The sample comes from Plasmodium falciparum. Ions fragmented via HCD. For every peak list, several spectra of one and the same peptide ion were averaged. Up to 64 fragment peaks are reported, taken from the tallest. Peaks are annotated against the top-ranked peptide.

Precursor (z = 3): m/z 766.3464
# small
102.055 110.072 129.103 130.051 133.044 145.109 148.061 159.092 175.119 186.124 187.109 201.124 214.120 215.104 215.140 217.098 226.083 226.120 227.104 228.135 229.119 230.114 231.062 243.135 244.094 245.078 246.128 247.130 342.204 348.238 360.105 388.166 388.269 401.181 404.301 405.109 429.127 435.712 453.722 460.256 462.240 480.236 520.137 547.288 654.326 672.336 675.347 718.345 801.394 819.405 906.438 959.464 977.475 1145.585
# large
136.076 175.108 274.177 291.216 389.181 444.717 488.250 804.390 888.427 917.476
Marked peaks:
m/z 148.061: y1 +E
m/z 247.130: y2 +V
m/z 389.181: b2 +[iTRAQ4plex]-ED
m/z 488.250: b3 +V
m/z 672.336: b5 +PS
m/z 819.405: b6 +F
m/z 906.438: b7 +S
m/z 977.475: b8 +A
m/z 130.051: y1-18
m/z 229.119: y2-18
m/z 654.326: b5-18
m/z 801.394: b6-18
m/z 888.427: b7-18
m/z 959.464: b8-18
m/z 460.256: a3
m/z 360.105: int(DDE)
m/z 388.166: int(C[Carbamidomethyl]IN)
m/z 405.109: int(DEC[Carbamidomethyl])
m/z 520.137: int(DDEC[Carbamidomethyl])
m/z 102.055: E immonium
m/z 133.044: C(cam) immonium
m/z 145.109: whole tag
Top hit: [iTRAQ4plex]-EDVPSFSAIDVDDEC[Carbamidomethyl]INVE, probable
PTMs: an iTRAQ 4-plex tag on the N-terminus and carbamidomethylation on C15 | Monoisotopic mass: 2296.0175 Da | Explained intensity: 43% | Backbone bonds with an ion: 8 of 18